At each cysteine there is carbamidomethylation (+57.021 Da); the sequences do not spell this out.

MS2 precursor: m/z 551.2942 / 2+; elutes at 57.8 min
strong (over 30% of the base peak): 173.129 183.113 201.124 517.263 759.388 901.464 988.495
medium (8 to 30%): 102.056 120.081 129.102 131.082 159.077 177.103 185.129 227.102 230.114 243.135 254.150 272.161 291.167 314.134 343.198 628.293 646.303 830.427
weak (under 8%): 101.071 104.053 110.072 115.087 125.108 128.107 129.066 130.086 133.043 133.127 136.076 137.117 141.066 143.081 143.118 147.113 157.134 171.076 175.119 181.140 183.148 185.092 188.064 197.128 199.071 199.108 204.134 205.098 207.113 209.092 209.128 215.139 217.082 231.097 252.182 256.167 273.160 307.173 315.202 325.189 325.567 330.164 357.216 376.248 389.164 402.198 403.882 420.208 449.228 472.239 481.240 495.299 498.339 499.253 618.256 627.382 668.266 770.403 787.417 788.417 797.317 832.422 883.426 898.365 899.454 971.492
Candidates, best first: {"ISAAIEPESGK": 0.99}
Formula: C47H80N12O18
Intensity explained: 78%
Protein match: Splicing regulatory glutamine/lysine-rich protein 1 (SREK1, Q8WXA9)
Protein positions: 173-183
Organism: Homo sapiens
Precursor neutral mass: 1100.574 Da
Order taken from the database: none
Assignments: y5 (517.263), a2 (173.129), b2-H2O (183.113), y9 (901.464), y10 (988.495), b2 (201.124), y7 (759.388), b3-H2O (254.150), y3 (291.167), y8 (830.427), y6 (646.303), y6-H2O (628.293), SAA internal (230.114), Imm-E (102.056), SA internal (159.077), b4 (343.198), SA-CO internal (131.082), AI internal (185.129), y1-H2O (129.102), b3 (272.161), PES internal (314.134), EP internal (227.102), IE internal (243.135), a4 (315.202), y1 (147.113), y2 (204.134), AI-CO internal (157.134), AAI internal (256.167), y5-H2O (499.253), AA-CO internal (115.087), EP-CO internal (199.108), y4 (420.208), SA-H2O internal (141.066), ES internal (217.082), AA internal (143.081), b4-H2O (325.189), IE-CO internal (215.139), ES-H2O internal (199.071), y4-H2O (402.198), y1-NH3 (130.086), EP-H2O internal (209.092)

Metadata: This sample is of Homo sapiens origin. Sample conditions: material: cultured cells; method: SILAC triplex (light, medium, heavy), Q Exactive HCD DDA; mixed cell types: embryonic stem cells, embryonic stem cell-derived MSC, bone marrow-derived MSC; extract: nuclear protein fraction; fraction: 2. Precursors were fragmented using HCD.